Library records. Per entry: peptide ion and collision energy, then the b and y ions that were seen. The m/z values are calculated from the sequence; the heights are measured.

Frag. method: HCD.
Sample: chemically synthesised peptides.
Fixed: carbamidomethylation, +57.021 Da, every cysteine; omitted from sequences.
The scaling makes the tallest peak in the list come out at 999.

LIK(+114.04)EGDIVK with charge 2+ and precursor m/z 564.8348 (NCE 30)
[
147.113   160 "y1"
227.175   160 "b2"
246.181   80 "y2"
359.265   70 "y3"
451.751   300 "y7²⁺"
469.313   110 "b3"
474.292   20 "y4"
508.293   320 "y8²⁺"
531.314   160 "y5"
598.356   20 "b4"
660.356   350 "y6"
770.404   50 "b6"
883.488   50 "b7"
902.494   999 "y7"
982.557   30 "b8"
1015.578   80 "y8"
]

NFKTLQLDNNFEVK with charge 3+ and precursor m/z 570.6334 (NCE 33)
[
147.113   450 "y1"
246.134   20 "b4²⁺"
246.181   480 "y2"
262.119   90 "b2"
302.676   110 "b5²⁺"
366.706   140 "b6²⁺"
375.224   260 "y3"
375.693   10 "y6²⁺"
390.214   420 "b3"
423.248   30 "b7²⁺"
433.206   10 "y7²⁺"
489.748   20 "y8²⁺"
491.261   440 "b4"
522.292   390 "y4"
537.783   10 "b9²⁺"
594.804   30 "b10²⁺"
604.345   659 "b5"
636.335   300 "y5"
668.338   20 "b11²⁺"
732.404   719 "b6"
750.378   699 "y6"
845.488   60 "b7"
865.405   999 "y7"
978.489   490 "y8"
1106.548   20 "y9"
]

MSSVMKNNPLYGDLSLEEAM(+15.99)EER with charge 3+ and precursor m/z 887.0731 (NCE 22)
[
175.119   143 "y1"
304.162   143 "y2"
433.204   143 "y3"
495.231   214 "b9²⁺"
511.727   71 "y8²⁺"
536.221   71 "b5"
551.773   285 "b10²⁺"
555.243   71 "y9²⁺"
580.240   285 "y4"
611.785   143 "y10²⁺"
633.305   357 "b11²⁺"
651.277   428 "y5"
697.809   71 "y12²⁺"
719.329   571 "b13²⁺"
775.871   428 "b14²⁺"
779.341   143 "y13²⁺"
780.319   571 "y6"
819.387   428 "b15²⁺"
884.409   143 "y15²⁺"
892.402   214 "b8"
909.362   999 "y7"
940.450   357 "b17²⁺"
1004.971   143 "b18²⁺"
1022.446   500 "y8"
1040.490   143 "b19²⁺"
1102.538   214 "b10"
1109.478   856 "y9"
1114.008   71 "b20²⁺"
1128.020   214 "y19²⁺"
1222.562   143 "y10"
1265.602   143 "b11"
1337.589   71 "y11"
1394.610   285 "y12"
1557.674   143 "y13"
]

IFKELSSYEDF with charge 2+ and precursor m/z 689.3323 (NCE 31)
[
166.086   999 "y1"
261.160   170 "b2"
281.113   929 "y2"
389.255   60 "b3"
410.156   90 "y3"
484.758   10 "b8²⁺"
518.297   270 "b4"
549.279   20 "b9²⁺"
573.219   40 "y4"
606.793   40 "b10²⁺"
631.381   220 "b5"
660.251   20 "y5"
718.413   90 "b6"
747.283   30 "y6"
805.445   120 "b7"
968.509   100 "b8"
1097.551   90 "b9"
1117.505   190 "y9"
1212.578   140 "b10"
1264.573   90 "y10"
]

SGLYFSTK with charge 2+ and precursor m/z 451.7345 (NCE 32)
[
145.061   230 "b2"
147.113   330 "y1"
248.160   300 "y2"
258.145   380 "b3"
323.166   20 "y5²⁺"
335.193   569 "y3"
379.708   10 "y6²⁺"
421.208   10 "b4"
482.261   649 "y4"
645.324   999 "y5"
758.408   170 "y6"
815.430   170 "y7"
]

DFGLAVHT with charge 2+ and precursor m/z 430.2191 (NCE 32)
[
120.066   20 "y1"
257.124   999 "y2"
263.103   300 "b2"
320.124   210 "b3"
356.193   140 "y3"
427.230   250 "y4"
540.314   90 "y5"
597.336   559 "y6"
]

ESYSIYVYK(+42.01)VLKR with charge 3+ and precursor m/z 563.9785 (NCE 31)
[
175.119   140 "y1"
217.082   50 "b2"
303.214   80 "y2"
343.240   20 "y5²⁺"
416.298   80 "y3"
424.771   290 "y6²⁺"
474.305   310 "y7²⁺"
515.366   170 "y4"
555.837   999 "y8²⁺"
612.379   240 "y9²⁺"
655.895   490 "y10²⁺"
685.472   210 "y5"
737.427   120 "y11²⁺"
780.943   30 "y12²⁺"
848.535   669 "y6"
947.604   270 "y7"
1110.667   220 "y8"
]

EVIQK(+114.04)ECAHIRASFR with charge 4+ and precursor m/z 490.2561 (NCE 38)
[
175.119   280 "y1"
229.118   130 "b2"
318.682   40 "y5²⁺"
322.187   30 "y2"
375.224   140 "y6²⁺"
443.754   240 "y7²⁺"
479.272   380 "y8²⁺"
480.257   130 "y4"
496.921   50 "y11³⁺"
546.279   40 "b13³⁺"
559.288   809 "y9²⁺"
623.809   999 "y10²⁺"
744.878   390 "y11²⁺"
808.907   120 "y12²⁺"
]

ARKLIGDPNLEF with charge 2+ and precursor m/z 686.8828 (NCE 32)
[
166.086   140 "y1"
228.146   30 "b2"
295.129   40 "y2"
356.240   30 "b3"
377.732   90 "b7²⁺"
408.213   20 "y3"
426.259   40 "b8²⁺"
483.280   519 "b9²⁺"
539.822   340 "b10²⁺"
582.409   150 "b5"
604.343   190 "b11²⁺"
619.309   120 "y5"
639.430   70 "b6"
754.457   999 "b7"
851.510   40 "b8"
965.553   260 "b9"
1078.637   100 "b10"
1207.679   30 "b11"
]